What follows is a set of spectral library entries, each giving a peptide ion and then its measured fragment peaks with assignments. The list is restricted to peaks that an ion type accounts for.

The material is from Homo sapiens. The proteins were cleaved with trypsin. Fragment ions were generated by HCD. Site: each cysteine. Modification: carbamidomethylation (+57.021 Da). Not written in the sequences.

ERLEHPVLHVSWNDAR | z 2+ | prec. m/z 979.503
110.072, 13 "immonium H"; 112.087, 5 "immonium R-NH3"; 175.119, 31 "y1"; 246.156, 100 "y2"; 269.124, 15 "b2-NH3"; 286.150, 9 "b2";
361.186, 8 "y3"; 528.277, 24 "b4"; 648.313, 6 "b5-NH3"; 665.341, 14 "b5"; 748.341, 6 "y6"; 847.401, 8 "y7";
914.979, 23 "y15²⁺"; 970.500, 62 "precursor-H2O²⁺"; 970.996, 98 "precursor-NH3²⁺"; 984.462, 7 "y8"; 1279.699, 18 "b11-H2O"; 1293.668, 27 "y11";
1430.727, 19 "y12"; 1694.849, 6 "b14-H2O"; 1712.854, 43 "b14"
ID confidence: 0.99

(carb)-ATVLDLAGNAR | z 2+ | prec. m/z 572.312
115.051, 7 "b1"; 173.129, 9 "internal-TV-CO"; 175.119, 8 "y1"; 183.113, 2 "internal-TV-H2O"; 185.165, 3 "internal-VL-CO"; 188.103, 6 "a2";
198.088, 35 "b2-H2O"; 201.124, 8 "internal-TV"; 213.160, 2 "internal-VL"; 216.098, 35 "b2"; 229.129, 2 "y2-NH3"; 242.150, 2 "internal-LAG";
246.156, 5 "y2"; 287.172, 7 "a3"; 297.156, 58 "b3-H2O"; 315.166, 47 "b3"; 328.187, 6 "internal-VLD"; 360.199, 4 "y3";
400.194, 2 "y4-NH3"; 410.238, 1 "b4-H2O"; 417.221, 53 "y4"; 428.251, 14 "b4"; 429.234, 6 "internal-TVLD"; 488.258, 44 "y5";
525.268, 5 "b5-H2O"; 543.278, 13 "b5"; 601.343, 40 "y6"; 656.362, 4 "b6"; 698.359, 2 "y7-H2O"; 699.344, 2 "y7-NH3";
716.370, 92 "y7"; 811.442, 2 "y8-H2O"; 812.429, 2 "y8-NH3"; 829.454, 100 "y8"; 928.523, 14 "y9"; 1029.571, 4 "y10"
ID confidence: 0.99